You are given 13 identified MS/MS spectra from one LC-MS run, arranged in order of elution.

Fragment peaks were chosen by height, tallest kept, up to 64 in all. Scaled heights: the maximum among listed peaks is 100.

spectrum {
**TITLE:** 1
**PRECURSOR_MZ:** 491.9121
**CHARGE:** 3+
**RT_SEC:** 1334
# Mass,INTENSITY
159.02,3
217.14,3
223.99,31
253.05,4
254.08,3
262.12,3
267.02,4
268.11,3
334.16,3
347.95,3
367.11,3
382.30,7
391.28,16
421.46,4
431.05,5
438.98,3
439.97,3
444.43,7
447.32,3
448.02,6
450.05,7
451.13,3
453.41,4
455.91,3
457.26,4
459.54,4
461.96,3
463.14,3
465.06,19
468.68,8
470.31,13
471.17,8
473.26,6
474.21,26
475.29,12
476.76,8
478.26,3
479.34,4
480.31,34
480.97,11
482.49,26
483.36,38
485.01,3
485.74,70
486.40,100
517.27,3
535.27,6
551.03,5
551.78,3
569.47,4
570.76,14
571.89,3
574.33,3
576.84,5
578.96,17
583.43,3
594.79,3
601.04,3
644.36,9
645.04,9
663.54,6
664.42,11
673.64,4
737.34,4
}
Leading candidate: WM[+15.9949]SC[+71.0371]KSEFLKK
ID confidence: high
Protein: Isthmin-1 (Ism1, A2ATD1)
Taxon: Mus musculus
Explained peaks:
334.16	b(2)
470.31	b(7)^2
570.76	y(9)^2
644.36	y(10)^2
664.42	y(5) or b(10)^2

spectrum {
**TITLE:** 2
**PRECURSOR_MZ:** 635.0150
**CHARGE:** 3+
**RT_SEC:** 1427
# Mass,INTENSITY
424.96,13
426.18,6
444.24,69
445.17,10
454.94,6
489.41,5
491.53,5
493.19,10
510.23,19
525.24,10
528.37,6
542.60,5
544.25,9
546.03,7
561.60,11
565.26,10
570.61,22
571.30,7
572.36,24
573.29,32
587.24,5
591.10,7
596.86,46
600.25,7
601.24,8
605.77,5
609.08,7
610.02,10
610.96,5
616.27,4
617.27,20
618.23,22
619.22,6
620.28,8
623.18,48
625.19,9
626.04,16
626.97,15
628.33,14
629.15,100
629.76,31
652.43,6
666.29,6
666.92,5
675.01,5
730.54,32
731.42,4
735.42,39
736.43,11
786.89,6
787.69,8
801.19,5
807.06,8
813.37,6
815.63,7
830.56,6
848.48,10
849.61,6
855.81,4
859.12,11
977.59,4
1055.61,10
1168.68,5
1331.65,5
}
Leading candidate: DASGPKEKLEIYKPTAR
ID confidence: very high
Molecular formula: C84H139N23O27
Calculated monoisotopic mass: 1902.0211 Da
Precursor error: +1.1 ppm
Share of listed intensity explained: 56%
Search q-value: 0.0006
Protein: Isthmin-1 (Ism1, A2ATD1)
Taxon: Mus musculus
Explained peaks:
424.96	y(7)^2
444.24	y(4)
445.17	y(4) isotope
489.41	y(8)^2
525.24	y(13)^3
544.25	y(14)^3
546.03	y(9)^2
572.36	y(5)
573.29	y(15)^3
596.86	y(16)^3
610.02	y(10)^2
629.15	precursor-18^3
730.54	b(13)^2
735.42	y(6)
736.43	y(6) isotope
786.89	y(13)^2
813.37	b(8)
815.63	y(14)^2
830.56	y(7)-18
848.48	y(7)
849.61	y(7) isotope
859.12	y(15)^2
977.59	y(8)
1055.61	b(10)
1168.68	b(11)
1331.65	b(12)

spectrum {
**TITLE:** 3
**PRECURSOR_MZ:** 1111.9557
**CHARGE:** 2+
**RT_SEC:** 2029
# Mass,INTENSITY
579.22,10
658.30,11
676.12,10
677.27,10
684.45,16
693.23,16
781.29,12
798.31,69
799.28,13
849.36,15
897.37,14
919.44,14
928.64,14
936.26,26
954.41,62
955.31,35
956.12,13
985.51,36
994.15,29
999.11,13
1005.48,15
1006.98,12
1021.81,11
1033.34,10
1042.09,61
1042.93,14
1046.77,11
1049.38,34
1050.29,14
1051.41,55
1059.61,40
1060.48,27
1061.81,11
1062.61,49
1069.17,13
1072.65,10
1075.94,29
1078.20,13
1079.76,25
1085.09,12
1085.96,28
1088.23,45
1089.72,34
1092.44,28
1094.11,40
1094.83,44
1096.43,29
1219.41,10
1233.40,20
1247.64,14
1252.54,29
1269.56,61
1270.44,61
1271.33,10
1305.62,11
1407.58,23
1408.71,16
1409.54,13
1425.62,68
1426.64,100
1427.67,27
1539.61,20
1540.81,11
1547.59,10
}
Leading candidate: EVNDSMKNSTYGVNSNDMMS
ID confidence: very high
Molecular formula: C87H139N25O37S3
Calculated monoisotopic mass: 2221.8926 Da
Precursor error: +1.9 ppm
Share of listed intensity explained: 37%
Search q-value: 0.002
Protein: Exportin-7 (Xpo7, Q9EPK7)
Taxon: Mus musculus
Explained peaks:
579.22	y(5)-18
658.30	b(6)-18
676.12	b(6)
684.45	y(6)
781.29	y(7)-17
798.31	y(7)
799.28	y(7) isotope
897.37	y(8)
954.41	y(9)
955.31	y(9) isotope
1005.48	b(9)
1059.61	b(19)^2
1252.54	b(11)-17
1269.56	b(11)
1270.44	b(11) isotope
1305.62	y(12)
1407.58	b(13)-18
1408.71	b(13)-18 isotope
1425.62	b(13)
1539.61	b(14)
1540.81	b(14) isotope
1547.59	y(14)

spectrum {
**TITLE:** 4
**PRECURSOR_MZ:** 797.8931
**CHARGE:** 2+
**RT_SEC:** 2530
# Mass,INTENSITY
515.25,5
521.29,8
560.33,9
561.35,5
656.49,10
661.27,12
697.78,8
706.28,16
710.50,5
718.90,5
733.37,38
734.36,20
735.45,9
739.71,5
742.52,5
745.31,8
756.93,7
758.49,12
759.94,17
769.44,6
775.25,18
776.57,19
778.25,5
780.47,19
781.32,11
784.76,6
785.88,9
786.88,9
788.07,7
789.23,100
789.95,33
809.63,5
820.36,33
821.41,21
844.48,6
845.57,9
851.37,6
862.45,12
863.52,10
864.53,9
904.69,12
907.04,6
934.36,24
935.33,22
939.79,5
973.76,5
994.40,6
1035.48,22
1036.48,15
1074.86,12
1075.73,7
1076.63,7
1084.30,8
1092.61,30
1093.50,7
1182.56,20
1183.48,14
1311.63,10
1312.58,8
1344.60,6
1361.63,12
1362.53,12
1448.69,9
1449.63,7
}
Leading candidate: ALVEFTNSPDC[+71.0371]LSK
ID confidence: high
Protein: Exportin-7 (Xpo7, Q9EPK7)
Taxon: Mus musculus
Explained peaks:
521.29	y(4)
560.33	b(5)
656.49	y(11)^2
661.27	b(6)
706.28	y(12)^2
733.37	y(6)
734.36	y(6) isotope
775.25	b(7)
789.23	precursor-18^2
820.36	y(7)
821.41	y(7) isotope
844.48	b(8)-18
862.45	b(8)
934.36	y(8)
1035.48	y(9)
1036.48	y(9) isotope
1182.56	y(10)
1183.48	y(10) isotope
1311.63	y(11)
1312.58	y(11) isotope
1344.60	b(12)-17
1361.63	b(12)
1362.53	b(12) isotope
1448.69	b(13)
1449.63	b(13) isotope

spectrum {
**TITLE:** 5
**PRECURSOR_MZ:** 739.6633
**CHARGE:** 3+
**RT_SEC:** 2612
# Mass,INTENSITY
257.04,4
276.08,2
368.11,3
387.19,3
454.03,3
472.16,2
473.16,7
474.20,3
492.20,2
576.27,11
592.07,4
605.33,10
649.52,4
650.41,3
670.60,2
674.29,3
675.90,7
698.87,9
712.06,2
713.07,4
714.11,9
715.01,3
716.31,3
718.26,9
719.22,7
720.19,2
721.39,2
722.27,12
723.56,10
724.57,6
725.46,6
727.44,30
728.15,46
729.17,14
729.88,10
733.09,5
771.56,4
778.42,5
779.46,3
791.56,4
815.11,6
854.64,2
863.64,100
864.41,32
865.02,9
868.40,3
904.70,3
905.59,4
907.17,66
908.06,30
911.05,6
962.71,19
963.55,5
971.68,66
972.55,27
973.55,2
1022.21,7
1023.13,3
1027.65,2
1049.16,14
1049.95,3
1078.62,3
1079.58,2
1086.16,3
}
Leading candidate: C[+71.0371]TESPSDEDYIKQFQEAR
ID confidence: high
Protein: Isthmin-1 (Ism1, A2ATD1)
Taxon: Mus musculus
Explained peaks:
276.08	b(2)
492.20	b(4)
576.27	y(14)^3
605.33	y(15)^3
649.52	y(10)^2
714.11	y(11)^2
771.56	y(12)^2
778.42	y(6)
779.46	y(6) isotope
815.11	y(13)^2
863.64	y(14)^2
907.17	y(15)^2
962.71	y(16)-18^2
971.68	y(16)^2

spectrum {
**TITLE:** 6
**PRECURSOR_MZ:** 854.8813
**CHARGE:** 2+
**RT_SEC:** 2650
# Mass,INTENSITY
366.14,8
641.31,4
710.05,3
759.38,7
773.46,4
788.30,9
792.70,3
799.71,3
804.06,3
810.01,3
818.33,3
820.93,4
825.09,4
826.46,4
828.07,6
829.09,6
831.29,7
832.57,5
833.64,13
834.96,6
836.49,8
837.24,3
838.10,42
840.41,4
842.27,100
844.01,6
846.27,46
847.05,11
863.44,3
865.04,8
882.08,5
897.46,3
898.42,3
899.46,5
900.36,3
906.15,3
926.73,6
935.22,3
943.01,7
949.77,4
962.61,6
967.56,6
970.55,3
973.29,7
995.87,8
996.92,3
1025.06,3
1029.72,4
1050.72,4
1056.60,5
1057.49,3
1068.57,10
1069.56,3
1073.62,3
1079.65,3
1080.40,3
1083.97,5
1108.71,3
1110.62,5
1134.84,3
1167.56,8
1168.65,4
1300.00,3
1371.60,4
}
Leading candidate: C[+71.0371]YGFVTMSTAEEATK
ID confidence: high
Protein: Scaffold attachment factor B1 (Safb, D3YXK2)
Taxon: Mus musculus
Explained peaks:
366.14	y(7)-18^2
641.31	b(5)
836.49	y(8)
846.27	precursor-18^2
967.56	y(9)
1068.57	y(10)
1069.56	y(10) isotope
1167.56	y(11)
1168.65	y(11) isotope
1371.60	y(13)

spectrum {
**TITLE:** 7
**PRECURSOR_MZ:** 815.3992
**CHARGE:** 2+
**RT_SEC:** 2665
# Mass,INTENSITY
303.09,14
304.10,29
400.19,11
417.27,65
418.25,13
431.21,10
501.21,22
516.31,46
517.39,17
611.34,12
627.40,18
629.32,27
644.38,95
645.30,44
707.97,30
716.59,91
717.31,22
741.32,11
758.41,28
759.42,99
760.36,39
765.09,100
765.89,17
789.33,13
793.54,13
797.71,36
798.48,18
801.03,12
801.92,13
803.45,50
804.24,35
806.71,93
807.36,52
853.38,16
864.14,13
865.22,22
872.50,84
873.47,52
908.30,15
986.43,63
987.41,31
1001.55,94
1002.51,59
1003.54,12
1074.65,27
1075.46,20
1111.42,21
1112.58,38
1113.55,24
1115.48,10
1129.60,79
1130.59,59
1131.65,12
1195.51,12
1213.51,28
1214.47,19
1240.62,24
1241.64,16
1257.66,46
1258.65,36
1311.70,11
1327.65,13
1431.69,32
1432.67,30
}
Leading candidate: TPC[+71.0371]QQELDQVLER
ID confidence: high
Protein: Insulin-like growth factor-binding protein 2 (Igfbp2, P47877)
Taxon: Mus musculus
Explained peaks:
304.10	y(2)
400.19	y(3)-17
417.27	y(3)
418.25	y(3) isotope
501.21	b(4)
516.31	y(4)
517.39	y(4) isotope
611.34	b(5)-18
627.40	y(5)-17
629.32	b(5)
644.38	y(5)
645.30	y(5) isotope
716.59	y(11)^2
741.32	b(6)-17
758.41	b(6)
759.42	y(6)
760.36	y(6) isotope
765.09	y(12)^2
806.71	precursor-18^2
807.36	precursor-17^2
853.38	b(7)-18
872.50	y(7)
873.47	y(7) isotope
986.43	b(8)
987.41	b(8) isotope
1001.55	y(8)
1002.51	y(8) isotope
1129.60	y(9)
1130.59	y(9) isotope
1195.51	b(10)-18
1213.51	b(10)
1214.47	b(10) isotope
1240.62	y(10)-17
1241.64	y(10)-17 isotope
1257.66	y(10)
1258.65	y(10) isotope
1431.69	y(11)
1432.67	y(11) isotope

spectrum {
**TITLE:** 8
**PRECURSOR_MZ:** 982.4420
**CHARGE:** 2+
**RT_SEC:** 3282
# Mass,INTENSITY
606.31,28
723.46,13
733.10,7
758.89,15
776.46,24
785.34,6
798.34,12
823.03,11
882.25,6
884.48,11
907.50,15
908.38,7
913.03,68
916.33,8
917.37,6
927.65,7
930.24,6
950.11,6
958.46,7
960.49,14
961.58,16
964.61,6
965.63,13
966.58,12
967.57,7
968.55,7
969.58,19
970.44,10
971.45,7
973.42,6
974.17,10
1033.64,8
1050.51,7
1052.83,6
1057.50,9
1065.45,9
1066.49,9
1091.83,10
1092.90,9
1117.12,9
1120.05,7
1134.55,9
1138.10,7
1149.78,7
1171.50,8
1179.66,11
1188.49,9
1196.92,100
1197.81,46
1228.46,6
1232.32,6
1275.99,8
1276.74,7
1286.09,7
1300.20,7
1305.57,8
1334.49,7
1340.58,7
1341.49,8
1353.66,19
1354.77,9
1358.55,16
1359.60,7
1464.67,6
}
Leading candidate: FGDYQC[+71.0371]NSAMGISQMLK
ID confidence: high
Protein: Arginine--tRNA ligase, cytoplasmic (Rars1, Q9D0I9)
Taxon: Mus musculus
Explained peaks:
606.31	y(5)
776.46	y(7)
785.34	b(6)
823.03	y(14)^2
882.25	b(7)-17
907.50	y(8)
908.38	y(8) isotope
958.46	a(8)
960.49	y(9)-18
961.58	y(9)-17
973.42	precursor-18^2
1057.50	b(9)
1065.45	y(10)
1171.50	b(10)-17
1179.66	y(11)
1188.49	b(10)
1228.46	b(11)-17
1340.58	b(12)-18
1341.49	b(12)-17
1353.66	y(12)
1354.77	y(12) isotope
1358.55	b(12)
1359.60	b(12) isotope
1464.67	y(13)-17

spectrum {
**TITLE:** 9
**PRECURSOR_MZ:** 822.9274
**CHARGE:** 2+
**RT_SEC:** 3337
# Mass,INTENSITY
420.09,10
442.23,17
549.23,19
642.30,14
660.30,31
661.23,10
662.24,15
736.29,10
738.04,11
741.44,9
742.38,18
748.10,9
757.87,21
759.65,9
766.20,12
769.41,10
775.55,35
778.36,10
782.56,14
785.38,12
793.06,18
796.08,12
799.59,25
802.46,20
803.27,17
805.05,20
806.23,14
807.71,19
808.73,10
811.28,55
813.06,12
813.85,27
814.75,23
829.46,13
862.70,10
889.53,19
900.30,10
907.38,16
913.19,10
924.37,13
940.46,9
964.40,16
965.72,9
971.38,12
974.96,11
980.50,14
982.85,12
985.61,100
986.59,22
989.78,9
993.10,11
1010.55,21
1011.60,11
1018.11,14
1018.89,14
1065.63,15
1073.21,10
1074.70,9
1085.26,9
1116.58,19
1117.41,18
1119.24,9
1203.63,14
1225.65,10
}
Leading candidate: VAAAESMPLLLEC[+71.0371]AR
ID confidence: high
Protein: Importin-5 (Ipo5, Q8BKC5)
Taxon: Mus musculus
Explained peaks:
420.09	y(3)
442.23	b(5)
549.23	y(4)
642.30	b(7)-18
660.30	b(7)
661.23	b(7) isotope
662.24	y(5)
738.04	y(13)^2
775.55	y(6)
813.85	precursor-18^2
985.61	y(8)
986.59	y(8) isotope
1116.58	y(9)
1203.63	y(10)
1225.65	b(12)

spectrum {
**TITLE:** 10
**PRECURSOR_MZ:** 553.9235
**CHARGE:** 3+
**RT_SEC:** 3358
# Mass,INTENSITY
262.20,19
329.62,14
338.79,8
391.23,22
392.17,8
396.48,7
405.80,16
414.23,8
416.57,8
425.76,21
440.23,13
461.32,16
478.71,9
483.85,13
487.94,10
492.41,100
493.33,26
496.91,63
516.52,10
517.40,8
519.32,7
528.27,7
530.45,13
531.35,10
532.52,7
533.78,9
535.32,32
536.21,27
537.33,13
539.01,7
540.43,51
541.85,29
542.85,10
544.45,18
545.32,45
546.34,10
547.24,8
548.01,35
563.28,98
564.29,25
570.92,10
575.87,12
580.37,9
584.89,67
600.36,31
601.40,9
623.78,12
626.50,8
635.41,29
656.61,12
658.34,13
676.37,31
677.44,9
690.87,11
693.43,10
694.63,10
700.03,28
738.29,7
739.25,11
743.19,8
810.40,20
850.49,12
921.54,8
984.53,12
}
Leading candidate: TRSC[+71.0371]GYAC[+71.0371]IATESR
ID confidence: high
Protein: Isthmin-1 (Ism1, A2ATD1)
Taxon: Mus musculus
Explained peaks:
262.20	y(2)
338.79	y(6)^2
391.23	y(3)
392.17	y(3) isotope
405.80	b(7)^2
425.76	y(7)^2
461.32	y(8)^2
483.85	b(8)-18^2
492.41	y(4)
493.33	y(4) isotope
519.32	b(4)
540.43	b(9)-18^2
545.32	y(5)-18
546.34	y(5)-18 isotope
548.01	precursor-18^3
563.28	y(5)
564.29	y(5) isotope
575.87	b(10)-18^2
584.89	b(10)^2
626.50	b(11)-18^2
635.41	b(11)^2
658.34	y(11)^2 or y(6)-18
676.37	y(6)
677.44	y(6) isotope
690.87	b(12)-18^2
700.03	b(12)^2
743.19	b(13)^2
810.40	b(7)
850.49	y(7)
921.54	y(8)
984.53	b(8)

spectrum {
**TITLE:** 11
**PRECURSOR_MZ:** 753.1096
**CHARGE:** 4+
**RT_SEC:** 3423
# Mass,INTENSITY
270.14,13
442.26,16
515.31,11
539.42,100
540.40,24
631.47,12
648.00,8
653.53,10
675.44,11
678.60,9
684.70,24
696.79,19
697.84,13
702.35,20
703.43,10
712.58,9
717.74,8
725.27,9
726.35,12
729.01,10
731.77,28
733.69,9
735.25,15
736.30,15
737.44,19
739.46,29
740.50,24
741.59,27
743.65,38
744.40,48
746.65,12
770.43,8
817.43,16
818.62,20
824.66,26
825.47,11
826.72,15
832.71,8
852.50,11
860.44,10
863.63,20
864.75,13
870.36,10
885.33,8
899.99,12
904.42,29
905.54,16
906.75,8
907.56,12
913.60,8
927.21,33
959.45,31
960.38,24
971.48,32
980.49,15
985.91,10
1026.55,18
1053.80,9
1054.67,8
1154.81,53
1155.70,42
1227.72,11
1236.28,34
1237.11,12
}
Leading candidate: SGDAAIVDMVPGKPMC[+71.0371]VESFSDYPPLGR
ID confidence: high
Protein: Elongation factor 1-alpha 1 (Eef1a1, P10126)
Taxon: Mus musculus
Explained peaks:
270.14	y(5)^2
442.26	y(4)
515.31	b(6)
539.42	y(5)
540.40	y(5) isotope
702.35	y(6)
703.43	y(6) isotope
726.35	b(15)-18^2
817.43	y(7)
832.71	y(22)^3
860.44	b(9)
904.42	y(8)
905.54	y(8) isotope
959.45	b(10)
960.38	b(10) isotope
1053.80	b(20)^2
1154.81	b(22)^2
1236.28	b(23)^2

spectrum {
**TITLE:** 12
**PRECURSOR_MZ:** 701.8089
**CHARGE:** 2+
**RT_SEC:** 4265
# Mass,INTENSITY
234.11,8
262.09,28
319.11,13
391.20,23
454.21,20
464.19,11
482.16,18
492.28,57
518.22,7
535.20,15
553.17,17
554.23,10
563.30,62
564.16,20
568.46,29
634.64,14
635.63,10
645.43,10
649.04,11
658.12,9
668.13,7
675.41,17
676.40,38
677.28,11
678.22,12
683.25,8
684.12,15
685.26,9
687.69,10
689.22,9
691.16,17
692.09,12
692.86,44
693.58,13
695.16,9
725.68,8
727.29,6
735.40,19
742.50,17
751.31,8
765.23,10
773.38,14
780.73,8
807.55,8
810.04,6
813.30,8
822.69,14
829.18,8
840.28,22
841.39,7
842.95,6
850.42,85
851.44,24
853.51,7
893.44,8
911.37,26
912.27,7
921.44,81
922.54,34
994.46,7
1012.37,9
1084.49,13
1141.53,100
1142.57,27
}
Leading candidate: SC[+71.0371]GYAC[+71.0371]IATESR
ID confidence: high
Protein: Isthmin-1 (Ism1, A2ATD1)
Taxon: Mus musculus
Explained peaks:
234.11	a(2)
262.09	b(2) or y(2)
319.11	b(3)
391.20	y(3)
454.21	a(4)
464.19	b(4)-18
482.16	b(4)
492.28	y(4)
535.20	b(5)-18
553.17	b(5)
563.30	y(5)
564.16	y(5) isotope
676.40	y(6)
677.28	y(6) isotope
692.86	precursor-18^2
727.29	b(6)
840.28	b(7)
841.39	b(7) isotope
850.42	y(7)
851.44	y(7) isotope
893.44	b(8)-18
911.37	b(8)
912.27	b(8) isotope
921.44	y(8)
922.54	y(8) isotope
994.46	b(9)-18
1012.37	b(9)
1084.49	y(9)
1141.53	y(10)
1142.57	y(10) isotope

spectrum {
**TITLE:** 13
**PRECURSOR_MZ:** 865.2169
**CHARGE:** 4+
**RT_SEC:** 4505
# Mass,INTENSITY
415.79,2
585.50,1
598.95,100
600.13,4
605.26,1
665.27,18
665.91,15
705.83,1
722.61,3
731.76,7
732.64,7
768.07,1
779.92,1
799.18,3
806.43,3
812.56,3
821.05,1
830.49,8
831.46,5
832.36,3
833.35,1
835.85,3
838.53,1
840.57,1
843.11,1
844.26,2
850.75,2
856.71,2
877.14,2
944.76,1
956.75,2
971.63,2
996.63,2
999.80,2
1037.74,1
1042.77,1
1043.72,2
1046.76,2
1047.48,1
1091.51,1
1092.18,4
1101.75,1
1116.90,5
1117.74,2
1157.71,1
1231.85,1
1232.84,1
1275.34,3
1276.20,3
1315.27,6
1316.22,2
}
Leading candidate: GKGAGTPNLISTEFSAELHYKVDVLPWIIC[+71.0371]K
ID confidence: high
Protein: Isthmin-1 (Ism1, A2ATD1)
Taxon: Mus musculus
Explained peaks:
665.27	b(8)-18
812.56	y(6)-18
830.49	y(6)
831.46	y(6) isotope
850.75	y(21)^3
996.63	b(11)
1046.76	b(29)^3
1116.90	y(18)^2
1275.34	y(21)^2

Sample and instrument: Sample from Mus musculus. Recorded for this sample: material: purified recombinant protein (ISM1-His); genotype: recombinant His-tagged Ism1; method: LC-MS, 6220 time-of-flight. Cleavage enzyme: trypsin. Fragmentation mode: CID. The fragment scans are low resolution (about ±0.5 m/z).